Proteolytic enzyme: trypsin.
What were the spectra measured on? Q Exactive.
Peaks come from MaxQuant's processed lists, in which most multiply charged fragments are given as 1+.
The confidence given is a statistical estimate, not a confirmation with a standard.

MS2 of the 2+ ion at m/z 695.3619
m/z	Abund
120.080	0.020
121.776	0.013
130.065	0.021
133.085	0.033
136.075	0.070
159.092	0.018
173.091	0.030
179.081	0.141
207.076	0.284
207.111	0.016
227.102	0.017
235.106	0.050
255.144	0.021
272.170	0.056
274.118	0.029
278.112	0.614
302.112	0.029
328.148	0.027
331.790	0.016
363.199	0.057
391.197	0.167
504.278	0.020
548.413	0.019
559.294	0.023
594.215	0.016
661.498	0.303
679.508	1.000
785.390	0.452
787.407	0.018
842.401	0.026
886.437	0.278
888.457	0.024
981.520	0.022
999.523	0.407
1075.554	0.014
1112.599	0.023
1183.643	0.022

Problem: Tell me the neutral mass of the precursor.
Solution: The value is 1388.709 Da, the product of (m/z − 1.00728) and 2.

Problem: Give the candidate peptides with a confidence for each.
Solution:
  (+43.01)-YAILTPETWPR (85%)

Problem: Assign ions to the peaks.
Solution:
mz,ion
136.075,imm(Y)
159.092,imm(W)
179.081,a1
207.076,b1
227.102,PE internal
255.144,y2-NH3
272.170,y2
278.112,b2
328.148,TPE internal
363.199,a3
391.197,b3
504.278,b4
559.294,y4
785.390,y6
886.437,y7
981.520,y8-H2O
999.523,y8
1112.599,y9
1183.643,y10

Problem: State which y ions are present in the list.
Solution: y2, y4, y6, y7, y8, y9 and y10.

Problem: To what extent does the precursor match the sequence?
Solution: m/z (calc) = 695.3617; error = +0.3 ppm.